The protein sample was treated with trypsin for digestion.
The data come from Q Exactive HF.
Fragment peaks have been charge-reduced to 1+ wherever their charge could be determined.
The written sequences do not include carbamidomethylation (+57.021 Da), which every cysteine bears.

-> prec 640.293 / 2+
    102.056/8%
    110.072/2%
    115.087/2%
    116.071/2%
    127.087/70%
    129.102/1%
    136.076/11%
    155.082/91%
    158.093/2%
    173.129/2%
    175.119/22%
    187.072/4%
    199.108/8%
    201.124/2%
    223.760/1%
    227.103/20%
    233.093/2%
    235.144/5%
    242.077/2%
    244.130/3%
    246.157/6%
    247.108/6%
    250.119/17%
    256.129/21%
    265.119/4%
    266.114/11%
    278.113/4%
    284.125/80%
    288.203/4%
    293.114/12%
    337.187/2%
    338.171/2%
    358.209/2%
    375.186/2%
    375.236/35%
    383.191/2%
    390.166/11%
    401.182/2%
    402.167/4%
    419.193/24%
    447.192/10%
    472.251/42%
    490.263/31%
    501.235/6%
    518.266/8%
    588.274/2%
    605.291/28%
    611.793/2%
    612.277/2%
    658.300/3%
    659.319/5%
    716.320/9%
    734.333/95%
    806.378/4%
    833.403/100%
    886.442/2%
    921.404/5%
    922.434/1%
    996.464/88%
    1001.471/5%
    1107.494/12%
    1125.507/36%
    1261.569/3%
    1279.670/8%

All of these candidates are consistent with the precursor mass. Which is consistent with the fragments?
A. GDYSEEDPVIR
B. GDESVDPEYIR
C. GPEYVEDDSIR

Candidate C, GPEYVEDDSIR. Counting the matched b and y ions gives 3 for A, 3 for B and 12 for C.

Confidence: near certain, 99%
Explained peaks: 175.119 (y(1)) | 288.203 (y(2)) | 375.236 (y(3)) | 490.263 (y(4)) | 605.291 (y(5)) | 734.333 (y(6)) | 833.403 (y(7)) | 996.464 (y(8)) | 1125.507 (y(9)) | 155.082 (b(2)) | 284.125 (b(3)) | 447.192 (b(4)) | 158.093 (y(1)-NH3) | 358.209 (y(3)-NH3) | 472.251 (y(4)-H2O) | 716.320 (y(6)-H2O) | 1107.494 (y(9)-H2O) | 266.114 (b(3)-H2O) | 127.087 (a(2)) | 256.129 (a(3)) | 419.193 (a(4)) | 173.129 (internal SI-CO) | 199.108 (internal PE-CO) | 201.124 (internal SI) | 227.103 (internal PE) | 265.119 (internal EY-CO) | 293.114 (internal EY) | 390.166 (internal PEY) | 102.056 (immonium E) | 136.076 (immonium Y)